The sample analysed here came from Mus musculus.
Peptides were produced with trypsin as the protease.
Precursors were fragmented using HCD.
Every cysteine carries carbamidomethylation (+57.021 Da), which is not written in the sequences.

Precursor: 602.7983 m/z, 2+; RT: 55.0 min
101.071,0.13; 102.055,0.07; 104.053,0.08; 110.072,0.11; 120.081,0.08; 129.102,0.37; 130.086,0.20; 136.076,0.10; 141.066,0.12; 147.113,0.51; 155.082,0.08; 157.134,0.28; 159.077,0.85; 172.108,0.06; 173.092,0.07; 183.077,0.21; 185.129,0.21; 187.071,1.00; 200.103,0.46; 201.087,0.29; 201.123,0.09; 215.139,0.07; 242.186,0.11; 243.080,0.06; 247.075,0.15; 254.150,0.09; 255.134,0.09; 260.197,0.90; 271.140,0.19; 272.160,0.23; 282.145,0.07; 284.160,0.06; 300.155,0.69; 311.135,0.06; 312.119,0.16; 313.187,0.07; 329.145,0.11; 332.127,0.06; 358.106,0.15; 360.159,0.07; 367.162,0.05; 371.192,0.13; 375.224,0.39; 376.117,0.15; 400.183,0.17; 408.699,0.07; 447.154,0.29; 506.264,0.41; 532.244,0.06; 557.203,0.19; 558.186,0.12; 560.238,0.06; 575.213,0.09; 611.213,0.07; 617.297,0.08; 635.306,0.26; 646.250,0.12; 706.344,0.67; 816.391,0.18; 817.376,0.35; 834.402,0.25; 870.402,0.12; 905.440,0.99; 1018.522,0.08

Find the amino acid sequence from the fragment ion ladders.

Precursor record: m/z 602.7983 | charge 2+ | neutral mass 1203.582 Da.

We read the y series from the C-terminus, starting from water plus a proton (19.018):
y1 147.113: +128.095 = K
y2 260.197: +113.084 = L/I
y3 375.224: +115.027 = D
y4 506.264: +131.040 = M
y5 635.306: +129.042 = E
y6 706.344: +71.038 = A
y7 834.402: +128.058 = Q
y8 905.440: +71.038 = A
y9 1018.522: +113.082 = L/I
Gap between the last y ion and the whole peptide (MH+): 186.07 = possibly W, or A + D, or E + G (order not shown)

b series, read from the N-terminus, starting from a proton (1.007):
b 187.071: +186.064 = possibly W, or A + D, or E + G (order not shown)
b 300.155: +113.084 = L/I
b 371.192: +71.037 = A

From these steps alone: [gap 186.064]LAQAEMDLK. L = Leu or Ile.

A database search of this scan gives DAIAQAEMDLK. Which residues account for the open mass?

186.064 Da is DA, whose residues add up to 186.064.
Calculated mass 1203.581 Da; observed 1203.582 Da.

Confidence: 0.99
Ion assignments:
101.07 → immonium Q
102.06 → immonium E
104.05 → immonium M
129.10 → y1-H2O
130.09 → y1-NH3
147.11 → y1
157.13 → int(AI-CO)
159.08 → a2
172.11 → int(AQ-CO)
173.09 → int(AE-CO)
183.08 → int(AE-H2O)
185.13 → int(AI)
187.07 → b2
200.10 → int(AQ)
201.09 → int(AE)
242.19 → y2-H2O
247.08 → int(MD)
260.20 → y2
271.14 → int(AQA)
272.16 → a3
282.15 → b3-H2O
300.16 → b3
311.14 → int(QAE-H2O)
313.19 → int(IAQ)
329.15 → int(QAE)
332.13 → int(AEM)
358.11 → int(EMD-H2O)
360.16 → int(MDL)
371.19 → b4
375.22 → y3
376.12 → int(EMD)
400.18 → int(AQAE)
408.70 → y7-H2O²⁺
447.15 → int(AEMD)
506.26 → y4
617.30 → y5-H2O
635.31 → y5
706.34 → y6
816.39 → y7-H2O
817.38 → y7-NH3
834.40 → y7
905.44 → y8
1018.52 → y9